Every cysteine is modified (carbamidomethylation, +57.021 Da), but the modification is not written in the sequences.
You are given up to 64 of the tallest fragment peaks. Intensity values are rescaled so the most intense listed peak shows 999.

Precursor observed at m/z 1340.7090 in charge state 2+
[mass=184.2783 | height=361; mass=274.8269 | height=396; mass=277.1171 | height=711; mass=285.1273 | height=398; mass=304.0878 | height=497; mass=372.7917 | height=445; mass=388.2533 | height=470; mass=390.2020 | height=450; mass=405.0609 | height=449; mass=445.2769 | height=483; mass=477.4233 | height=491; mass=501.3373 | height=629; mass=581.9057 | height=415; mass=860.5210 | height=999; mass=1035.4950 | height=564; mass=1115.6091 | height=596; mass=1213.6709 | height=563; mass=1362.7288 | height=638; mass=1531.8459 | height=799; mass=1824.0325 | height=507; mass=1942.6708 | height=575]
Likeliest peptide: FEISSLDMIIGIAASGNTPYVLGALK (60%)
Measured neutral mass: 2679.403 Da
What each peak is:
[mass=184.2783 | height=361 | annotation=?; mass=274.8269 | height=396 | annotation=?; mass=277.1171 | height=711 | annotation=b2; mass=285.1273 | height=398 | annotation=?; mass=304.0878 | height=497 | annotation=?; mass=372.7917 | height=445 | annotation=?; mass=388.2533 | height=470 | annotation=y4; mass=390.2020 | height=450 | annotation=b3; mass=405.0609 | height=449 | annotation=?; mass=445.2769 | height=483 | annotation=?; mass=477.4233 | height=491 | annotation=?; mass=501.3373 | height=629 | annotation=y5; mass=581.9057 | height=415 | annotation=?; mass=860.5210 | height=999 | annotation=y8; mass=1035.4950 | height=564 | annotation=?; mass=1115.6091 | height=596 | annotation=y11-NH3; mass=1213.6709 | height=563 | annotation=?; mass=1362.7288 | height=638 | annotation=?; mass=1531.8459 | height=799 | annotation=y16; mass=1824.0325 | height=507 | annotation=?; mass=1942.6708 | height=575 | annotation=?]

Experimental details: The biological source of the sample is Flavobacterium johnsoniae UW101. Sample conditions: strain: UW101; material: soluble fraction; extract: SDS-PAGE gel bands, trypsin digest. Peptides were generated by digestion with trypsin. Which instrument? Orbitrap Fusion Lumos.